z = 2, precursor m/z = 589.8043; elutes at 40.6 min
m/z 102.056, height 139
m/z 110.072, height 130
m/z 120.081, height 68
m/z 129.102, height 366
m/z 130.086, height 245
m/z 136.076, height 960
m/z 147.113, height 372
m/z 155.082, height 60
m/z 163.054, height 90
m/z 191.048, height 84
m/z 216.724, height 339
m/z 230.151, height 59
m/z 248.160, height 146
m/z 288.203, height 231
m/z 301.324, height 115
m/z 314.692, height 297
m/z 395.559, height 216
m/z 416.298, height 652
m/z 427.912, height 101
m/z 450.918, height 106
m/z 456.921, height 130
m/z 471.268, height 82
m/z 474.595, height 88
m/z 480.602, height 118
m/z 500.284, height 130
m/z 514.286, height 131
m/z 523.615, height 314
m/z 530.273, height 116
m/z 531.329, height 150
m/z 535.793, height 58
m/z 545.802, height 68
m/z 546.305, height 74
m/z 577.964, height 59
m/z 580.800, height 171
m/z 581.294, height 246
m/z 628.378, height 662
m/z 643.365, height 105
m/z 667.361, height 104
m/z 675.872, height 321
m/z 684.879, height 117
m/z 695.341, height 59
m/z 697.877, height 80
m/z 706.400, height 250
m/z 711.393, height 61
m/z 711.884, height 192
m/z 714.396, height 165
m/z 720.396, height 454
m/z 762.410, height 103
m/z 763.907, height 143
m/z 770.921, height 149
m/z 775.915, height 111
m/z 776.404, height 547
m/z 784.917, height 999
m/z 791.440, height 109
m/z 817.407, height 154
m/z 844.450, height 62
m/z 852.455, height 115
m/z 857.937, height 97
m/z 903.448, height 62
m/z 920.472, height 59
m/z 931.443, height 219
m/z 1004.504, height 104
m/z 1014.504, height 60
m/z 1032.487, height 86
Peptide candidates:
1. RLMELACNTK (prob. 0.99)
Calculated mass: 1177.5947 Da
Precursor error: -0.6 ppm
Explained intensity: 23%
Bonds covered: 6 of 9
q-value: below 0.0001
Precursor neutral mass: 1177.594 Da
Annotated peaks: 147.113 is y1; 248.160 is y2; 530.273 is b4; 643.365 is b5; 714.396 is b6; 817.407 is b7; 931.443 is b8; 1032.487 is b9; 129.102 is y1-H2O; 130.086 is y1-NH3; 230.151 is y2-H2O; 1004.504 is y9-H2O; 1014.504 is b9-H2O; 903.448 is a8; 580.800 is precursor-H2O++; 581.294 is precursor-NH3++; 102.056 is imm. E

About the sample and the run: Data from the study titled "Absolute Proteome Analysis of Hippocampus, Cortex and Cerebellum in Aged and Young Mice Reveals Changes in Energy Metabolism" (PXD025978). Sample source (organism): Mus musculus. The sample: strain: C57BL/10J; extract: SDS lysate, MED FASP LysC and trypsin digest. Digestion of the proteins employed trypsin. Spectra were acquired by HCD fragmentation; the instrument was Q Exactive HF.